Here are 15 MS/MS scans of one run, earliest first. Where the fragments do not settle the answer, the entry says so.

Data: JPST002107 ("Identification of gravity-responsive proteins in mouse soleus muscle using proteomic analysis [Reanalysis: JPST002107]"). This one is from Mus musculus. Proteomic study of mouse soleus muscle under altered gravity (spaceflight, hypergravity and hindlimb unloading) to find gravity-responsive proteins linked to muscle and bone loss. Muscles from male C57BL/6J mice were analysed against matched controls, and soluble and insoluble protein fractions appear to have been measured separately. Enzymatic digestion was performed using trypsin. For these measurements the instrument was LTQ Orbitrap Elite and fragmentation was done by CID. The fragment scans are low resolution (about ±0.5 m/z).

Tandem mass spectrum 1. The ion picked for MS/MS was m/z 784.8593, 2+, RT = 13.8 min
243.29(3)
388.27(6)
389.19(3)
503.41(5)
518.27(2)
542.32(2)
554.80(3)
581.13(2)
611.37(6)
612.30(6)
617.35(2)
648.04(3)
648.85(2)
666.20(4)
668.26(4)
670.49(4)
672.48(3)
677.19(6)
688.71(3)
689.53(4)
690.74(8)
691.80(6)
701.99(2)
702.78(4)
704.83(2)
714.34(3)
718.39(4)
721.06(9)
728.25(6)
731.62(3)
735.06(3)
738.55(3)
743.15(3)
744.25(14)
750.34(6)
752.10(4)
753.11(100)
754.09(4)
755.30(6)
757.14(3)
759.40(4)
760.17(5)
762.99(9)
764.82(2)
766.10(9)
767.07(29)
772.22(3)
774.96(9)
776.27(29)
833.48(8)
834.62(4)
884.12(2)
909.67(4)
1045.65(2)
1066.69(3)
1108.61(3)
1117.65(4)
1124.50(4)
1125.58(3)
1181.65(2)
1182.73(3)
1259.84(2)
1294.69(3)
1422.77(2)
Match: SEEDM(ox)KGSE(cam)DLKK, toss-up, 60%; SEEDM(ox)KGSED(cam)LKK, long shot, 5%; SEEDM(ox)K(cam)GSEDLKK, long shot, 5%
Peaks accounted for (first sequence): [(833.48, "y7"), (388.27, "y3"), (503.41, "y4"), (689.53, "y5"), (834.62, "y7 iso1"), (759.40, "y6-NH3"), (718.39, "b6-H2O"), (672.48, "y5-NH3"), (1294.69, "b11"), (1108.61, "y9"), (1181.65, "b10"), (1422.77, "b12")]

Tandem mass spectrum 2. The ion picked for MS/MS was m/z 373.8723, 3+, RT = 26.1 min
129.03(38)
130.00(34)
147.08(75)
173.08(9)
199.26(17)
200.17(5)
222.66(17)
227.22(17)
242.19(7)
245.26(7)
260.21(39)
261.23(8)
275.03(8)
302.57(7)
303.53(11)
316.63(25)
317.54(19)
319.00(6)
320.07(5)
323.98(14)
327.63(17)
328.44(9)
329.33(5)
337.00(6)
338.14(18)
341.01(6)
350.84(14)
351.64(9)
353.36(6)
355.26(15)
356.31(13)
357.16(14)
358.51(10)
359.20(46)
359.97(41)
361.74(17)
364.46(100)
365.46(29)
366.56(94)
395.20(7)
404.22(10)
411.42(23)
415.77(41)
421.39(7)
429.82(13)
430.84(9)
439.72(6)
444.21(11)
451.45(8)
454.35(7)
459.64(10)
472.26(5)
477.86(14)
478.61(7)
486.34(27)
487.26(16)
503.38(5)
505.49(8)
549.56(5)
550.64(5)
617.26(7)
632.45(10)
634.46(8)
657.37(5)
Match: KAC(cam)NC(cam)LLLK, very likely, 85%
Bond coverage: 4 of 8
Peaks accounted for: [(147.08, "y1"), (260.21, "y2"), (129.03, "y1-H2O"), (486.34, "y4"), (355.26, "y3-H2O"), (323.98, "y5++"), (242.19, "y2-H2O")]

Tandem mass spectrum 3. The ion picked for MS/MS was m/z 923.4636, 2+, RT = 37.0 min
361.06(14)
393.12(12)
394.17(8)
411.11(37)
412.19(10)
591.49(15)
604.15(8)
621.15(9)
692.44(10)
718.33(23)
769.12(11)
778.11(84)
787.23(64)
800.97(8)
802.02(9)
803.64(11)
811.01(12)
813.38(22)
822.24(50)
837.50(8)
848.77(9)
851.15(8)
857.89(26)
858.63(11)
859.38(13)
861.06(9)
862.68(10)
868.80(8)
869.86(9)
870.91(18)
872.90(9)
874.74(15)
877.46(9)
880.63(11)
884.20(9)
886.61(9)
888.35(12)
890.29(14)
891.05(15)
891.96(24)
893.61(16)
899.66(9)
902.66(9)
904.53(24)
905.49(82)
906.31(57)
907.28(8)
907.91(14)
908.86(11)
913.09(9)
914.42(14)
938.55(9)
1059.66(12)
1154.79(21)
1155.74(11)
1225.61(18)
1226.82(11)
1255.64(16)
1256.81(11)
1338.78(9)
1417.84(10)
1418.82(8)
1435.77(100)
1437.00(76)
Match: C(cam)LHPLASETFVSK(cam)DGK, toss-up, 55%; C(cam)LHPLASETFVSKD(cam)GK, long shot, 15%
Peaks accounted for (first sequence): [(1435.77, "y13"), (778.11, "y14-H2O++"), (787.23, "y14++"), (822.24, "b14++"), (411.11, "b3"), (1154.79, "y10"), (1225.61, "y11"), (1255.64, "b11"), (591.49, "y5"), (914.42, "precursor-H2O++"), (393.12, "b3-H2O"), (1155.74, "y10 iso1"), (1256.81, "b11 iso1"), (1417.84, "y13-H2O"), (412.19, "b3 iso1"), (692.44, "b6"), (1338.78, "y12"), (621.15, "b5"), (938.55, "y8"), (1418.82, "y13-H2O iso1"), (837.50, "y7")]

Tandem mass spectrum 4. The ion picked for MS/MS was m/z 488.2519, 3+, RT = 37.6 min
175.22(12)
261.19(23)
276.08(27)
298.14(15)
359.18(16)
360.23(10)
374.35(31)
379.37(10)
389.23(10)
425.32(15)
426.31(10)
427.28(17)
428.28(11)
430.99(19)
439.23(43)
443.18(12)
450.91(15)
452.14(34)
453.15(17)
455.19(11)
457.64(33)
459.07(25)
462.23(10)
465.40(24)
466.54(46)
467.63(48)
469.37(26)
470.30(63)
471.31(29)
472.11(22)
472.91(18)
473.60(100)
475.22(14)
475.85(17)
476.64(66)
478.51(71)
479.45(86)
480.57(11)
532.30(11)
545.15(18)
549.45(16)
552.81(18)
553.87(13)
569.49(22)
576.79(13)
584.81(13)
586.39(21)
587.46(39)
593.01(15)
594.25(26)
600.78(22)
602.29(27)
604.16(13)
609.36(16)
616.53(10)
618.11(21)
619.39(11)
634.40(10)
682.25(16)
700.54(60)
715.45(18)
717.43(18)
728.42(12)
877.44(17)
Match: (cam)-YRADAGGELNLAR, likely, 70%
Peaks accounted for: [(439.23, "b8++"), (586.39, "y5"), (545.15, "b4-H2O"), (715.45, "y6"), (552.81, "b10++"), (877.44, "b8"), (359.18, "y3 or b2-H2O"), (609.36, "b11++"), (450.91, "y9++"), (175.22, "y1"), (634.40, "b5")]

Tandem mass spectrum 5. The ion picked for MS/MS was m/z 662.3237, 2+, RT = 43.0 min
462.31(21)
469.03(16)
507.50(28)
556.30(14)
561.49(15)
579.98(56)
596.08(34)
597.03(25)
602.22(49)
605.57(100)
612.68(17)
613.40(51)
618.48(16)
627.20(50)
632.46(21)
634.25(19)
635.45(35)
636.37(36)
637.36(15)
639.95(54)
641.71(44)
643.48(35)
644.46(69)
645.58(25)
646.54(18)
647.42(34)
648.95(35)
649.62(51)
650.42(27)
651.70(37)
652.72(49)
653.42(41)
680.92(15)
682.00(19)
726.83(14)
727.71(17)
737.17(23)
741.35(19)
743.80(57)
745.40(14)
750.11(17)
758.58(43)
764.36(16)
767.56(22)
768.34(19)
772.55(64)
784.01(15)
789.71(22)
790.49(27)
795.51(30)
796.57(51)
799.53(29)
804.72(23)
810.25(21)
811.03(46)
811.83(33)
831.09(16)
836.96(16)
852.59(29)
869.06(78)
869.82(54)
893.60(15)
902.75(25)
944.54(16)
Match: unassigned

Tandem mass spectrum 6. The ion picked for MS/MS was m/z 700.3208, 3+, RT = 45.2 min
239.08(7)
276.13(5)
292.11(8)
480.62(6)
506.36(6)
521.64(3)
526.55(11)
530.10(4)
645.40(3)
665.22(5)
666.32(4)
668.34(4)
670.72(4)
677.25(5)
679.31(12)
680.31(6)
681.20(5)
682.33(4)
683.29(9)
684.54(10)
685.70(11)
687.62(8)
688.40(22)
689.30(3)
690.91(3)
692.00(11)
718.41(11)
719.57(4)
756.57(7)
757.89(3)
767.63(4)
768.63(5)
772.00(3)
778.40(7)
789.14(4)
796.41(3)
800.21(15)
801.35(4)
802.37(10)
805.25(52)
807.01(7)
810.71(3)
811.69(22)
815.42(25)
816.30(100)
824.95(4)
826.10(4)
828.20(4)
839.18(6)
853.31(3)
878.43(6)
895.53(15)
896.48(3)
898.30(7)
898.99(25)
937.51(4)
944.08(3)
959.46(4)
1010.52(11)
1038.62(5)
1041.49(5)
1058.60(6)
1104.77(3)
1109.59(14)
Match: (cam)-FVFHNEQVYC(cam)PDC(cam)AKK, toss-up, 60%
Peaks accounted for: [(816.30, "y13-H2O++ or y13-NH3++"), (718.41, "y6"), (756.57, "y12++"), (506.36, "y4"), (878.43, "y7"), (1058.60, "b8"), (276.13, "a2"), (1041.49, "y8"), (824.95, "y13++"), (719.57, "y6 iso1"), (959.46, "b7")]

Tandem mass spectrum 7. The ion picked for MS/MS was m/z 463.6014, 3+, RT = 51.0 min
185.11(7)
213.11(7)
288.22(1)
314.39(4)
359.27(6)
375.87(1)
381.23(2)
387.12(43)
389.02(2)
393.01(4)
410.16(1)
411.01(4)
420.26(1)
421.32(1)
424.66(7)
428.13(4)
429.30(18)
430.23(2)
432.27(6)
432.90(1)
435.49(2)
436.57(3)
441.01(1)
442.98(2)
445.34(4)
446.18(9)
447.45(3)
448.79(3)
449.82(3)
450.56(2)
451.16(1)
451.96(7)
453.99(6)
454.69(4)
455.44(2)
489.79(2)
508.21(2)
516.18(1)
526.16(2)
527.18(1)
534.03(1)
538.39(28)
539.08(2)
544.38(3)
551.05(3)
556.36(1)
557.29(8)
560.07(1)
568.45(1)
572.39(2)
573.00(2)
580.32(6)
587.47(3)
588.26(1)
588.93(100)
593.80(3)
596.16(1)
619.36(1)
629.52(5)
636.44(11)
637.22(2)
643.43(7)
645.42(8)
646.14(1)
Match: VLTPDLYNK(cam)LR, likely, 70%
Peaks accounted for: [(588.93, "y9++"), (387.12, "y9-H2O+++"), (538.39, "y8++"), (636.44, "y10-H2O++"), (645.42, "y10++"), (185.11, "a2"), (213.11, "b2"), (432.27, "y6++"), (587.47, "y4"), (526.16, "b5")]

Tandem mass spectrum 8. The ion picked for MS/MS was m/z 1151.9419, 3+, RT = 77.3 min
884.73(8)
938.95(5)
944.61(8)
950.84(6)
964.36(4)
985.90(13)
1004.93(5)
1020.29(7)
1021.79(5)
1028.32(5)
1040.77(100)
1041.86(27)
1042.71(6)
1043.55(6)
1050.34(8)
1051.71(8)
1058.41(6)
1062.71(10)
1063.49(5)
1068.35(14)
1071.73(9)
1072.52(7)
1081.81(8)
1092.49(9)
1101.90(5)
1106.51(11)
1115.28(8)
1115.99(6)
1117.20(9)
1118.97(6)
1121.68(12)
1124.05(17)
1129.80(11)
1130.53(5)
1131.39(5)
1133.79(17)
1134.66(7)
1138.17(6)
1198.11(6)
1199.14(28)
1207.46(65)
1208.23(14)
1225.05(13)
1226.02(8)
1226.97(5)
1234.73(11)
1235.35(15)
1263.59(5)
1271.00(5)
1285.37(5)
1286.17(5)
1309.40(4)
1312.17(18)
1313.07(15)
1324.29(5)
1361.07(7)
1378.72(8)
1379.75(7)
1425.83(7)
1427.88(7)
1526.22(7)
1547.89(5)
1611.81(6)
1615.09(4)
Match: VLKEVESVTPEHC(cam)IFASNTSALPINQIAAVSK at M+1, long shot, 30%; VLKEVESVTPEHC(cam)IFASN(deam)TSALPINQIAAVSK, long shot, 10%; VLKEVESVTPEHC(cam)IFASNTSALPIN(deam)QIAAVSK, long shot, 5%
Peaks accounted for (first sequence): [(1040.77, "y10"), (1207.46, "b22++"), (1041.86, "y10 iso1"), (1312.17, "y13"), (1313.07, "y13 iso1"), (985.90, "b9"), (1225.05, "y12"), (1121.68, "y21++"), (1234.73, "y23++"), (1106.51, "b20-H2O++"), (1062.71, "b19-H2O++"), (1071.73, "b19++"), (1115.28, "b20++"), (1226.02, "y12 iso1"), (884.73, "b8"), (1285.37, "y24++")]

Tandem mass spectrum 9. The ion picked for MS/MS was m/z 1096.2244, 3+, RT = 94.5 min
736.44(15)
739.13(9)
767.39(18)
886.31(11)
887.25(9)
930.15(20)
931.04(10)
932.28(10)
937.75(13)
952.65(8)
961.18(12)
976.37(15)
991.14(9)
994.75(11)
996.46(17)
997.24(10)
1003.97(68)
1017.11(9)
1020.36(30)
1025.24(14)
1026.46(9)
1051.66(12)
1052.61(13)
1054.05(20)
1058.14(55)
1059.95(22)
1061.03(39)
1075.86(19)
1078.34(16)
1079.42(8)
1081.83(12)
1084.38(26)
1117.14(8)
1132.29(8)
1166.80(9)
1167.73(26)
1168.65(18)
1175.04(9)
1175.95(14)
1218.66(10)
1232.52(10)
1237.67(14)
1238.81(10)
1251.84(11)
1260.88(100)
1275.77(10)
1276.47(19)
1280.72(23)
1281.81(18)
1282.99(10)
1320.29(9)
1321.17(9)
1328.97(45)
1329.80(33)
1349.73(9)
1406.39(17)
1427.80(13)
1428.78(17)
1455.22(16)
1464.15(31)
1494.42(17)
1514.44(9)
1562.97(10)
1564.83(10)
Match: DLAGC(cam)IHGLSNVKLN(deam)EHFLNTTDFLDTIK, long shot, 30%; DLAGC(cam)IHGLSNVKLNEHFLN(deam)TTDFLDTIK, long shot, 20%; DLAGC(cam)IHGLSNVKLNEHFLNTTDFLDTIK at M+1, long shot, 20%; DLAGC(cam)IHGLSN(deam)VKLNEHFLNTTDFLDTIK, long shot, 15%
Peaks accounted for (first sequence): [(1260.88, "y22++"), (1003.97, "b18++"), (1058.14, "y28+++"), (1328.97, "y23++"), (1464.15, "b26++"), (1020.36, "y27+++"), (1167.73, "y10"), (1280.72, "y11"), (1276.47, "b23++"), (1281.81, "y11 iso1"), (1168.65, "y10 iso1"), (767.39, "b7"), (1406.39, "b25++"), (1494.42, "y26++"), (736.44, "y6"), (1175.95, "y20++"), (1237.67, "b12"), (1427.80, "y12"), (1238.81, "b12 iso1"), (1232.52, "y21++"), (1564.83, "y13"), (1218.66, "b22++"), (1349.73, "b24++"), (1514.44, "b27++"), (1132.29, "y19++"), (952.65, "y8 or y16-H2O++")]

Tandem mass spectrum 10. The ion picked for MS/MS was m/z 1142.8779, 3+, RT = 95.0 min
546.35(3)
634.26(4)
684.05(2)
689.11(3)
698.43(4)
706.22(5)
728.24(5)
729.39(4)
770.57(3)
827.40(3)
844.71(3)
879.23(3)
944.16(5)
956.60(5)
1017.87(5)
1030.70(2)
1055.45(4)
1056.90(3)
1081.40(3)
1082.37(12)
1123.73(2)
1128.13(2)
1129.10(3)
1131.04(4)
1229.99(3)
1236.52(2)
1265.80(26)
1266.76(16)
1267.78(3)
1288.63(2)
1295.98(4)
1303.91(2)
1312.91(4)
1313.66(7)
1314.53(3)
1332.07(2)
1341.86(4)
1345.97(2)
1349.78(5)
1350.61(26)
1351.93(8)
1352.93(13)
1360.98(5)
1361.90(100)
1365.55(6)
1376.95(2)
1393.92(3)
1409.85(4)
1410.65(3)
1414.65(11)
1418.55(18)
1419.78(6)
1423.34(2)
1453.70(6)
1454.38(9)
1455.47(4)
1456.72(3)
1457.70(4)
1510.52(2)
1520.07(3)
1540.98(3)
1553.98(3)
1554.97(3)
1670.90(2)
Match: not identified

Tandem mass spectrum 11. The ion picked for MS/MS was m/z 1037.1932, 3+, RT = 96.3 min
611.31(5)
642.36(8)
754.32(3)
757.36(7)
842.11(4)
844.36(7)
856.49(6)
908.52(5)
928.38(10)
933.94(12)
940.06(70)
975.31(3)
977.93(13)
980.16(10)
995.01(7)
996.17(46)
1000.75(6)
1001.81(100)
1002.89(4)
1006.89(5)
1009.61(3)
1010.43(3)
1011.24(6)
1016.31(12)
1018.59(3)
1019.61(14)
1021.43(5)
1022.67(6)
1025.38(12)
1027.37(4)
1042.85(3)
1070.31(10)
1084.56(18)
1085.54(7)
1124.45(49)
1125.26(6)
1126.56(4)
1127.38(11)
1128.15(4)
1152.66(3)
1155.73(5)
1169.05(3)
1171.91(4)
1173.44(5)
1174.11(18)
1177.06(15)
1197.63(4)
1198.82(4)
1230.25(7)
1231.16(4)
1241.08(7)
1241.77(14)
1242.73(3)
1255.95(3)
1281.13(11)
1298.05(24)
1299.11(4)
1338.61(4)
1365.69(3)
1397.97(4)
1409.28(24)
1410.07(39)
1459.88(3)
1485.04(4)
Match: GDITKLEVDAIVN(deam)AANSSLLGGGGVDGC(cam)IHR, toss-up, 45%; GDITKLEVDAIVNAAN(deam)SSLLGGGGVDGC(cam)IHR, toss-up, 45%
Peaks accounted for (first sequence): [(1298.05, "y26++"), (1084.56, "y11"), (1177.06, "y24++ or b25++"), (1241.77, "y25++"), (977.93, "y20++"), (1025.38, "b10-NH3 or y21-H2O++"), (1127.38, "y23++ or b24++"), (1070.31, "y22++"), (980.16, "y29+++"), (928.38, "y19++"), (642.36, "y5"), (1085.54, "y11 iso1"), (611.31, "b6-NH3"), (1155.73, "b11"), (1027.37, "y10"), (1197.63, "y12")]

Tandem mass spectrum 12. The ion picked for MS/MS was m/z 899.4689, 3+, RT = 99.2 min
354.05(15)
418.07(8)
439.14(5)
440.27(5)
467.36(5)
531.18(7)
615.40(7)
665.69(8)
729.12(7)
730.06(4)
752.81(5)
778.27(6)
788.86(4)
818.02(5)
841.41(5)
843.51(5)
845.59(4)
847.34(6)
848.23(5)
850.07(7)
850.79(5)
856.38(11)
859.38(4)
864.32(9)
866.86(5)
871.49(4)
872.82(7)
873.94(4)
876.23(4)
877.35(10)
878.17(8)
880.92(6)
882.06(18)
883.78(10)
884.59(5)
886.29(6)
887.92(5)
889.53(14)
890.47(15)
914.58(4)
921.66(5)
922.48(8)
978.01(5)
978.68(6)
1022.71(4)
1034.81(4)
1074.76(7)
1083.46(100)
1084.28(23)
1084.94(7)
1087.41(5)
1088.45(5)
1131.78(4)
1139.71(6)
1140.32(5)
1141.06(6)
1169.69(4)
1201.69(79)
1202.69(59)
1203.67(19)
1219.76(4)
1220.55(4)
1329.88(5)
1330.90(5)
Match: C(cam)PC(cam)LPLLSPSLLDVPC(cam)RLNEITK at M+1, toss-up, 50%
Peaks accounted for: [(1083.46, "y19++"), (856.38, "y7-NH3"), (418.07, "b3"), (531.18, "b4"), (1139.71, "y20++"), (978.01, "y17++"), (921.66, "y16++"), (1034.81, "y18++"), (1219.76, "y21++")]

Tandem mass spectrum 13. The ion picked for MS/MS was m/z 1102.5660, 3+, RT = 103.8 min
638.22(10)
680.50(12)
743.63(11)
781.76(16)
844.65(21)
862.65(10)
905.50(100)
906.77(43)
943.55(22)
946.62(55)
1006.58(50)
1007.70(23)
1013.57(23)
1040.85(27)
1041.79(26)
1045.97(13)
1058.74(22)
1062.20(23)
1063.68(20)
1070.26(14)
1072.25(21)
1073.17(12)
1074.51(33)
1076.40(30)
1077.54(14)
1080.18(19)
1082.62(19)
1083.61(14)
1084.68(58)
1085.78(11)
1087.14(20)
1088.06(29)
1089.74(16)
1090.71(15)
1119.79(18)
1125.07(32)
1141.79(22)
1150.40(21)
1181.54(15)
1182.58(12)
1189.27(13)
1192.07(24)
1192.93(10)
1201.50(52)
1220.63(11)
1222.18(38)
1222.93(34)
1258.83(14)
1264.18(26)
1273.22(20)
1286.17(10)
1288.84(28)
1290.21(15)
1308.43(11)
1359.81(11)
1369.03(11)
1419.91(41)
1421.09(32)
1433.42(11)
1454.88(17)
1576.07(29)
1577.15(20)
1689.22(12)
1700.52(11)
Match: LEAFTQATPVPLEFVQQAQSLTPQDYNLR at M+1, long shot, 35%; LEAFTQATPVPLEFVQQ(deam)AQSLTPQDYNLR, long shot, 20%; LEAFTQATPVPLEFVQ(deam)QAQSLTPQDYNLR, long shot, 20%; LEAFTQATPVPLEFVQQAQ(deam)SLTPQDYNLR, long shot, 15%
Peaks accounted for (first sequence): [(905.50, "y7"), (1084.68, "b20-H2O++"), (1006.58, "y8"), (1222.18, "y21++"), (1007.70, "y8 iso1"), (1058.74, "b10"), (1150.40, "b21++"), (1119.79, "y9"), (680.50, "y5"), (1308.43, "y23++")]

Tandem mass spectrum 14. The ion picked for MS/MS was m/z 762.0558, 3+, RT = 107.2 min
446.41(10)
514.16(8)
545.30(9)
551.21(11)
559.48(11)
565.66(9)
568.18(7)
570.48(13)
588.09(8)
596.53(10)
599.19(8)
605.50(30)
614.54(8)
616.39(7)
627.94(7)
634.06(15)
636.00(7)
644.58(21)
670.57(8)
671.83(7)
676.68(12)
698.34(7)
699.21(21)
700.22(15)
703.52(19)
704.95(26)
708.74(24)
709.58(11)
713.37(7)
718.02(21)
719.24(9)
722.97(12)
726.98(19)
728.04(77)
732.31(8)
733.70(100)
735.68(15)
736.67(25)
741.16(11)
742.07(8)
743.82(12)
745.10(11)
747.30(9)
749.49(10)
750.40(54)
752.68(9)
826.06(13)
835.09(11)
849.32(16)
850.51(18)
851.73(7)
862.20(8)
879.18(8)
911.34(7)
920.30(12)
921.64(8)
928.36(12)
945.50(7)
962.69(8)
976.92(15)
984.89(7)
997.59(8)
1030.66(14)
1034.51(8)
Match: (cam)-IKVGDPAEDFGTFFSAVIDAK, toss-up, 50%; IK(cam)VGDPAEDFGTFFSAVIDAK, long shot, 20%; IKVGD(cam)PAEDFGTFFSAVIDAK, long shot, 5%
Peaks accounted for (first sequence): [(718.02, "b13++"), (644.58, "b12++"), (703.52, "y7"), (850.51, "y8"), (976.92, "b18++"), (570.48, "b5"), (920.30, "b17++"), (835.09, "b15++"), (446.41, "y4"), (545.30, "y5"), (565.66, "b10++"), (997.59, "y9"), (616.39, "y6")]

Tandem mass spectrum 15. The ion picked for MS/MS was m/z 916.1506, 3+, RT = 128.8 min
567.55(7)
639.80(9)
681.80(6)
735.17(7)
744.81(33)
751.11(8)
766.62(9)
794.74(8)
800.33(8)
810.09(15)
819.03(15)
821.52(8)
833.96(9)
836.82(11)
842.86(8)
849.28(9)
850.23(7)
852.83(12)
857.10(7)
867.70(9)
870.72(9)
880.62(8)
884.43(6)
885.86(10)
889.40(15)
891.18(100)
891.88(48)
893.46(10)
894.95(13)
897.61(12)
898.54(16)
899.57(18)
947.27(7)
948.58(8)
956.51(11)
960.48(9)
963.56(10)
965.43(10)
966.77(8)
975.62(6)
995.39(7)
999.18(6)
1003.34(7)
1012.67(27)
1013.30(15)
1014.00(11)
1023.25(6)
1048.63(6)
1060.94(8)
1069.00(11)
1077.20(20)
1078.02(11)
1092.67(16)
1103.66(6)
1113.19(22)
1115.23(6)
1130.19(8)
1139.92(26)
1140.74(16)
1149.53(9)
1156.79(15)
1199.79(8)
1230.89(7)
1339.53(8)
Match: SLFSSAENEPPVPLVGNWRPPQPVK at M+1, toss-up, 40%; SLFSSAENEPPVPLVGN(deam)WRPPQPVK, toss-up, 40%
Peaks accounted for (first sequence): [(891.18, "y16++"), (744.81, "y13++"), (1012.67, "y18++"), (1077.20, "y19++"), (965.43, "b9"), (849.28, "y23+++"), (821.52, "y7"), (800.33, "y22+++"), (1199.79, "y22++")]